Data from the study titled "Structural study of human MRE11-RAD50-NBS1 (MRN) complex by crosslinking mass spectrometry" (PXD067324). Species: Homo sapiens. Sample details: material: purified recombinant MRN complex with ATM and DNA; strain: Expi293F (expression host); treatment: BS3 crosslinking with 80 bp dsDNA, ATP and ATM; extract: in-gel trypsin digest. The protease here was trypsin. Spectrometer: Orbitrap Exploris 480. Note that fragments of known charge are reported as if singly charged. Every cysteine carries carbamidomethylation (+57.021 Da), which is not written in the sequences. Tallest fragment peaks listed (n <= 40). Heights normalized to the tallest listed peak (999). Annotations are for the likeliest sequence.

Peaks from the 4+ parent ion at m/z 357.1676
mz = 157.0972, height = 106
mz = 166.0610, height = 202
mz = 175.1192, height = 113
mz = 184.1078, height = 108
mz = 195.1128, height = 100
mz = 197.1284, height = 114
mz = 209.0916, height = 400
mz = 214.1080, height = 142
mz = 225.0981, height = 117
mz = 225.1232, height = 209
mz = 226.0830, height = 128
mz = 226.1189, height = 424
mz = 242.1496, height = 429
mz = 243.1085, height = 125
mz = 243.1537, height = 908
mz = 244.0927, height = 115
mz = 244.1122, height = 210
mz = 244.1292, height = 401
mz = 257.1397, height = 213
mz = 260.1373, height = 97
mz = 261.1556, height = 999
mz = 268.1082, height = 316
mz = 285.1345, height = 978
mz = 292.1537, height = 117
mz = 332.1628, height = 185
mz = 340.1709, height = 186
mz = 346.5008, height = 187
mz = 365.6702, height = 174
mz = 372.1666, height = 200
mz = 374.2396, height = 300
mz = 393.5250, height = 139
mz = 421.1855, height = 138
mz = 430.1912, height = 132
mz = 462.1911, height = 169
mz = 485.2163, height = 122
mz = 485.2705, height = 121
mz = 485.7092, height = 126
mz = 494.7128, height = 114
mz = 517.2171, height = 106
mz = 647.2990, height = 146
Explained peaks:
mz,ion
244.1292,y2-NH3
257.1397,a2
261.1556,y2
285.1345,b2
372.1666,b3
374.2396,y3
462.1911,b7²⁺
485.2705,y4-H2O
647.2990,b5
Shortlist:
* FHSM(+15.99)KM(+15.99)EEINK, probability 99%
PTMs: oxidation on M4 and oxidation on M6 | Chemical formula: C60H96N16O20S2 | Mass error: -1.1 ppm | Backbone bonds with an ion: 6 of 10 | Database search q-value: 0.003 | Source protein: DNA repair protein RAD50 (RAD50, Q92878) | Residues: 1135-1145